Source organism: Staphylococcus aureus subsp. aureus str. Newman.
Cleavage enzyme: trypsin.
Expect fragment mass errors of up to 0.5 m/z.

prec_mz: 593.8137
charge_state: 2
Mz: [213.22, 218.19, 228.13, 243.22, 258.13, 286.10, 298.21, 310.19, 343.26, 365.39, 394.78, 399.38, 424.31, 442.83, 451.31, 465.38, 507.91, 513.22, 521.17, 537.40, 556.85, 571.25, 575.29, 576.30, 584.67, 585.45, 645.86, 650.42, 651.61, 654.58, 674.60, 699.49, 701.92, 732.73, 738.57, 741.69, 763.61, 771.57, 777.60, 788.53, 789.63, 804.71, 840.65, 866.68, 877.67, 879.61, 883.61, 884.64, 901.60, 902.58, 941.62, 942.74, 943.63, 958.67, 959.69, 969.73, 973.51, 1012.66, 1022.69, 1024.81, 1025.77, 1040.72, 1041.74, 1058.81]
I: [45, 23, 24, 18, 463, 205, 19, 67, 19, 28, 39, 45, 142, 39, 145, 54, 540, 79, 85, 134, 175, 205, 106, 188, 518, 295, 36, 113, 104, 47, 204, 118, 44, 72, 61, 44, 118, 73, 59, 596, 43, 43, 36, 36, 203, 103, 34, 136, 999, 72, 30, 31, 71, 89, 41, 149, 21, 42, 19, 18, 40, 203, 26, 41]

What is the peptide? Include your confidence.
[+57.0215]-DIINHLNYK
Probability correct: 90%
Also possible: -

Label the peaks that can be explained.
901.60 = y7, 788.53 = y6, 507.91 = y8^2, 584.67 = precursor-H2O^2, 258.13 = a2, 286.10 = b2, 674.60 = y5, 877.67 = b7, 1040.72 = b8, 451.31 = y7^2, 424.31 = y3, 884.64 = y7-NH3, 537.40 = y4, 763.61 = b6, 650.42 = b5, 513.22 = b4, 771.57 = y6-NH3, 902.58 = y7+i, 310.19 = y2, 399.38 = b3, 789.63 = y6+i, 1012.66 = a8, 394.78 = y6^2, 883.61 = y7-H2O, 1041.74 = b8+i, 1022.69 = b8-H2O

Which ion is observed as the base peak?
The peak at m/z 901.60 is assigned to y7, which represents the last 7 residues (INHLNYK), charge 1+.